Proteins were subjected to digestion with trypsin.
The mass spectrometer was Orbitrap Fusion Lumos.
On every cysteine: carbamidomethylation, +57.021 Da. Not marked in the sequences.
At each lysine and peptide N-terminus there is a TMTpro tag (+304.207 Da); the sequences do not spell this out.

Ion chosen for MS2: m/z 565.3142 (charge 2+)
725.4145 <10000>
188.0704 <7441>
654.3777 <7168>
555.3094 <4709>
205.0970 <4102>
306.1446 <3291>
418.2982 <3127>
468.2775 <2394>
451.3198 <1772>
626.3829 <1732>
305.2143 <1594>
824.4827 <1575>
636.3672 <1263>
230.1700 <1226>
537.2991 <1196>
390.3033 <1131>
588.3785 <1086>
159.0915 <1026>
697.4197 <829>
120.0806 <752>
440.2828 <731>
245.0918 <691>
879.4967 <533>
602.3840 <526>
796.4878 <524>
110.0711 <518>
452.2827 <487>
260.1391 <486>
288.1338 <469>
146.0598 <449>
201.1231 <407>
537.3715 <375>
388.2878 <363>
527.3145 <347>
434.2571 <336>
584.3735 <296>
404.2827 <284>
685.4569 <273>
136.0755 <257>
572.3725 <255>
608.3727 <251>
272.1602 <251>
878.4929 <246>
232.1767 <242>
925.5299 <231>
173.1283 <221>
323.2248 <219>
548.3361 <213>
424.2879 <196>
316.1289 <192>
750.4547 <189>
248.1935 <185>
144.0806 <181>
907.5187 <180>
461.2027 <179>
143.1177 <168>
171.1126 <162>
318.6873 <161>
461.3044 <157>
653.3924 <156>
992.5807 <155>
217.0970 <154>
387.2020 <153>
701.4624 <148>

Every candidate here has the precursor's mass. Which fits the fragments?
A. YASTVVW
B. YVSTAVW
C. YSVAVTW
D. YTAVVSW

(C)
Matched b and y ions by option: 3 for A, 4 for B, 8 for C and 3 for D.

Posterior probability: 99%
Peak identities: b4 at 725.4145, b3 at 654.3777, b2 at 555.3094, y1 at 205.0970, y2 at 306.1446, b1 at 468.2775, a3 at 626.3829, whole tag at 305.2143, b5 at 824.4827, b3-H2O at 636.3672, b2-H2O at 537.2991, W immonium at 159.0915, a4 at 697.4197, a1 at 440.2828, a5 at 796.4878, y2-H2O at 288.1338, int. VT at 201.1231, a2 at 527.3145, Y immonium at 136.0755, int. AVT at 272.1602, b6 at 925.5299, int. VT-CO at 173.1283, b6-H2O at 907.5187, int. VA-CO at 143.1177, int. VA at 171.1126, y3-H2O at 387.2020